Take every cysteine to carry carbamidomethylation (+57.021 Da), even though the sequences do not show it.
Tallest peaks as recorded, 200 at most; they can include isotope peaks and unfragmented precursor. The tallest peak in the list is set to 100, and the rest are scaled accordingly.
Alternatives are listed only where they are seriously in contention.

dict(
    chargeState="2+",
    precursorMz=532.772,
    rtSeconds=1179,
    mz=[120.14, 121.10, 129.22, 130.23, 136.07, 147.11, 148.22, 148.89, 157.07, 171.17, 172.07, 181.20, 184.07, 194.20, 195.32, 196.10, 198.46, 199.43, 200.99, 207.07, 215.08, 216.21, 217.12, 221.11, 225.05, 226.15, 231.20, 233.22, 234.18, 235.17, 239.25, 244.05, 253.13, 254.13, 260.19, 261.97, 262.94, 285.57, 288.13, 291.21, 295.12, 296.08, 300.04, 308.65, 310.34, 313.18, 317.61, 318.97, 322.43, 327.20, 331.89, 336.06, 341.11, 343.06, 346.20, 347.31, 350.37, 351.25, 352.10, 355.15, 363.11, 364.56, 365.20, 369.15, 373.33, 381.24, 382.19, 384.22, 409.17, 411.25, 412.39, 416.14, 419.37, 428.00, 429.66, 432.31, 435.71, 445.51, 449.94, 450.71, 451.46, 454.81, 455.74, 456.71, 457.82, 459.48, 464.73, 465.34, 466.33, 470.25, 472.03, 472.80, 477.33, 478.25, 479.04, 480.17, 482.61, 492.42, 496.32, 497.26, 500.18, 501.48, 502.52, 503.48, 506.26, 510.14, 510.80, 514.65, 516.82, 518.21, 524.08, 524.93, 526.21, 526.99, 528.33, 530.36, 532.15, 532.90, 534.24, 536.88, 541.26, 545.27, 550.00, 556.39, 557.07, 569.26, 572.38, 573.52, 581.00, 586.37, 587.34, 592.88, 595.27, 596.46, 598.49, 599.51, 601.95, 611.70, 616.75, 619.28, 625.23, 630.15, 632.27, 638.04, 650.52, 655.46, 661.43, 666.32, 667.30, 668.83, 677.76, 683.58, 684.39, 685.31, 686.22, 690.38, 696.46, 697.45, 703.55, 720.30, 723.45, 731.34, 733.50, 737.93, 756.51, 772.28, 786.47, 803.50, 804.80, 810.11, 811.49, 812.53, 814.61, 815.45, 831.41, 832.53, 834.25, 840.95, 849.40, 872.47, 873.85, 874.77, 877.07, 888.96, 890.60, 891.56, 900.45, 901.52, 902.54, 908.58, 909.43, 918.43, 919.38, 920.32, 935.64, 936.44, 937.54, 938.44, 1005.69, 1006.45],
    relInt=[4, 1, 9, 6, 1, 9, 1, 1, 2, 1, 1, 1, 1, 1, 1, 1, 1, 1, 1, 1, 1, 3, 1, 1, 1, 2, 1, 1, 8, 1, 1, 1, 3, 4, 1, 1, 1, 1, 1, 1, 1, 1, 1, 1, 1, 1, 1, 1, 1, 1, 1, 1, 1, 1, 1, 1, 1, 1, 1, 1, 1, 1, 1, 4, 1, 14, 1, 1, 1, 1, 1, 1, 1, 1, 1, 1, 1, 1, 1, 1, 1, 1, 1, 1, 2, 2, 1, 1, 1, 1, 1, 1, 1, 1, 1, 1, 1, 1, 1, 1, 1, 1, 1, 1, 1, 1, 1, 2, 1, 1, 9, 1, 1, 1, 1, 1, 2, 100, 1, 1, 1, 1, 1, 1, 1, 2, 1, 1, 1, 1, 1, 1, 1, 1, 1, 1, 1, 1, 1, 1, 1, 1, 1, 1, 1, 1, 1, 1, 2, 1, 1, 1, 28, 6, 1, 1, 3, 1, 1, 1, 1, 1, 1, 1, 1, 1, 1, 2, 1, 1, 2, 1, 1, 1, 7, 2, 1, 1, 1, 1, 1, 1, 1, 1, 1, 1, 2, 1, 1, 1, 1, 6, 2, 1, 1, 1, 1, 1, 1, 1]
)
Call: RPDTVDFSK (99%)
Matched intensity: 39%
Bonds covered: 7 of 8
Protein: Amidinotransferase (gatm, A0A1S1P0T0)
Species: Methylorubrum extorquens
Measured neutral mass: 1063.529 Da
Annotated peaks:
120.14	immonium F
129.22	a1
147.11	y1
216.21	y2-H2O
226.15	a2
234.18	y2
254.13	b2
369.15	b3
381.24	y3
382.19	y3 iso1
470.25	b4
478.25	y4-H2O
524.08	parent-H2O^2+
569.26	b5
595.27	y5
596.46	y5 iso1
667.30	b6-NH3
684.39	b6
685.31	b6 iso1
696.46	y6
697.45	y6 iso1
811.49	y7
812.53	y7 iso1
831.41	b7
832.53	b7 iso1
900.45	b8-H2O
901.52	b8-H2O iso1
918.43	b8
919.38	b8 iso1

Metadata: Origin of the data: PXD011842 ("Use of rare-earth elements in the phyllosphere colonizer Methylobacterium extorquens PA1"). Derived from Methylorubrum extorquens PA1. Proteolytic enzyme: trypsin. Spectra were acquired by HCD fragmentation; the instrument was Orbitrap Fusion. MS2 resolution: low (0.5 m/z tolerance).